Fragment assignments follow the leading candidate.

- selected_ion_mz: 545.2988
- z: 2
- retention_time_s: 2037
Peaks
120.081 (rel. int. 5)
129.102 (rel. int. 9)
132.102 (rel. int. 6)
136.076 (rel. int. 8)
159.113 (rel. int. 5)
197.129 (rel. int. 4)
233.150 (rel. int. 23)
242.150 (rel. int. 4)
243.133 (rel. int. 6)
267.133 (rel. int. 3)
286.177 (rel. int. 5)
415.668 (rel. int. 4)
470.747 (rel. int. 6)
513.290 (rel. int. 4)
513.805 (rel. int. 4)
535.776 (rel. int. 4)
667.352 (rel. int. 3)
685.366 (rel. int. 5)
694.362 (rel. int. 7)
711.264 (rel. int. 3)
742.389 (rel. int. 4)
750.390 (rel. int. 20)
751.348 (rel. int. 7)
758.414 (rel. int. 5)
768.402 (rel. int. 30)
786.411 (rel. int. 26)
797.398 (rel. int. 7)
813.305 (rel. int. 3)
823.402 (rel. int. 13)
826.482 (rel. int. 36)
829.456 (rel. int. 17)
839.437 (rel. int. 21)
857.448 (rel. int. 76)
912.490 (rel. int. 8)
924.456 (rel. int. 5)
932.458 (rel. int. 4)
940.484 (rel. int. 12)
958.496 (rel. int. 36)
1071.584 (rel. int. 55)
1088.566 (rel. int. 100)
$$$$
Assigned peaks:
y1: 132.102
int. PV: 197.129
y2: 233.150
y3-H2O: 286.177
b10-H2O^2: 470.747
b7-H2O: 667.352
b7: 685.366
a8: 758.414
b8-H2O: 768.402
b8: 786.411
a9: 829.456
b9-H2O: 839.437
b9: 857.448
b10-H2O: 940.484
b10: 958.496
Putative IDs:
- RPVASSSTATL - probable, 90%
PTMs: none; Chemical formula: C45H80N14O17; Matched intensity: 46%; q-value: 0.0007; Protein: Homeodomain-interacting protein kinase 3 (HIPK3, Q9H422); Residues: 568-578

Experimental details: Species of origin: Homo sapiens. Was there a digestion step? No, the peptides were measured without protease treatment. Spectra were acquired on Orbitrap Ascend.